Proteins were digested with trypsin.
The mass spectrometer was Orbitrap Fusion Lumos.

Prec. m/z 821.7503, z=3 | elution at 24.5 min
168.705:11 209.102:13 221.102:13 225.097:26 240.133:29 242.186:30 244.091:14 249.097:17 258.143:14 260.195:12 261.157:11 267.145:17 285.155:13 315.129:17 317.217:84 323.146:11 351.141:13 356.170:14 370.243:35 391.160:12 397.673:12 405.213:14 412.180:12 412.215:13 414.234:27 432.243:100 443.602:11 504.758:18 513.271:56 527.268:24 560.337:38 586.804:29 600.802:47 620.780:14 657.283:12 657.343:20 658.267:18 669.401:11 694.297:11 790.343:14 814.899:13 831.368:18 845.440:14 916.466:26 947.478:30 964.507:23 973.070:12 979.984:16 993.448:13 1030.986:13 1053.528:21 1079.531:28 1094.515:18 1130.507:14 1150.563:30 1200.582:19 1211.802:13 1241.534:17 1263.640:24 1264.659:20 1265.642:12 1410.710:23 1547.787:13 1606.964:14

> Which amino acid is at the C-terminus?
Lysine, K.

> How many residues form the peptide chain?
It has 21 residues.

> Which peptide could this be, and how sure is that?
1) IKQHSHNAHFLADQFEKDGLK (firm, 99%)

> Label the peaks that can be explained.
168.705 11 none
209.102 13 internal-AH
221.102 13 none
225.097 26 internal-HS
240.133 29 internal-EK-H2O
242.186 30 b2
244.091 14 internal-DQ
249.097 17 none
258.143 14 internal-EK
260.195 12 y2
261.157 11 internal-FL
267.145 17 none
285.155 13 none
315.129 17 internal-ADQ
317.217 84 y3
323.146 11 internal-HNA
351.141 13 none
356.170 14 internal-AHF
370.243 35 b3
391.160 12 internal-DQF
397.673 12 none
405.213 14 internal-FEK
412.180 12 none
412.215 13 none
414.234 27 y4-H2O
432.243 100 y4
443.602 11 none
504.758 18 none
513.271 56 none
527.268 24 b9++
560.337 38 y5
586.804 29 none
600.802 47 b10++
620.780 14 none
657.283 12 none
657.343 20 b11++
658.267 18 none
669.401 11 none
694.297 11 none
790.343 14 none
814.899 13 none
831.368 18 none
845.440 14 b7
916.466 26 b8
947.478 30 y8-NH3
964.507 23 y8
973.070 12 none
979.984 16 none
993.448 13 none
1030.986 13 none
1053.528 21 b9
1079.531 28 y9
1094.515 18 none
1130.507 14 none
1150.563 30 y10
1200.582 19 b10
1211.802 13 none
1241.534 17 none
1263.640 24 y11
1264.659 20 none
1265.642 12 none
1410.710 23 y12
1547.787 13 y13
1606.964 14 none

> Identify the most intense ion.
At m/z 432.243: y4, corresponding to the last 4 residues (DGLK), charge 1+.

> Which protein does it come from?
Cystathionine gamma-synthase (Fjoh_2131, A5FI08), residues 262 to 282.

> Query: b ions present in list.
b2, b3, b7, b8, b9, b10 and b11.

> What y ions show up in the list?
y2, y3, y4, y5, y8, y9, y10, y11, y12 and y13.